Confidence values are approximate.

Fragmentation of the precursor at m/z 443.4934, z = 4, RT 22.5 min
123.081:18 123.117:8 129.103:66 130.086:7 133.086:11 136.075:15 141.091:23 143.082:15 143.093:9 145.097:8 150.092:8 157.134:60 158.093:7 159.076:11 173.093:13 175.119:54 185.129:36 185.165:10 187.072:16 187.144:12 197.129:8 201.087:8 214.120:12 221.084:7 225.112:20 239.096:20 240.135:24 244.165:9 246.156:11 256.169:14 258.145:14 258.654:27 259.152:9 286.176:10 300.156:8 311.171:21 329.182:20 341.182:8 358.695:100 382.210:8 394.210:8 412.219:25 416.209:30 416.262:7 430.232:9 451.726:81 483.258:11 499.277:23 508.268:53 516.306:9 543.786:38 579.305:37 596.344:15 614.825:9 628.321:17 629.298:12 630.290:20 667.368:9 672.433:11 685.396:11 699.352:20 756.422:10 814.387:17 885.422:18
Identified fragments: 175.119 (y1 +R), 246.156 (y2 +A), 516.306 (y4 +NR), 258.654 (y4++), 358.695 (y6++ +AE), 416.209 (y7++ +D), 451.726 (y8++ +A), 508.268 (y9++ +L), 543.786 (y10++ +A), 579.305 (y11++ +A), 614.825 (y12++ +A), 258.145 (b2 +EK), 430.232 (b4 +TA), 685.396 (b7 +IAA), 756.422 (b8 +A), 158.093 (y1-NH3), 499.277 (y4-NH3), 699.352 (y6-NH3), 814.387 (y7-NH3), 885.422 (y8-NH3), 240.135 (b2-H2O), 341.182 (b3-H2O), 412.219 (b4-H2O), 596.344 (b6-H2O), 143.082 (int. AA), 145.097 (int. TA-CO), 157.134 (int. AI-CO), 159.076 (int. AD-CO), 173.093 (int. TA), 185.129 (int. AI), 187.072 (int. AD), 201.087 (int. AE), 214.120 (int. AAA), 286.176 (int. TAI), 300.156 (int. LAD)
ID: EKTAIAAALADAENRAR
P(correct): 99%
Chemical formula: C73H127N25O26
Error: +3.4 ppm
Matched intensity: 67%
Backbone bonds with an ion: 12 of 16
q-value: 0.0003
Organism: Nitrospira moscoviensis
Neutral mass: 1769.944 Da
Stretches of unproven order: E1-K2, T3-A4, A12-E13, N14-R15

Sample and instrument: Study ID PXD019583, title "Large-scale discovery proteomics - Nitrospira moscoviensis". Sample from Nitrospira moscoviensis. Sample conditions: strain: M-1; genome: NZ_CP011801.1; material: cells; medium: NOB mineral salts medium with nitrite; setting: membrane bioreactor, steady state; extract: membrane protein fraction (DDM solubilised). The proteins underwent trypsin digestion. Acquired on Q Exactive.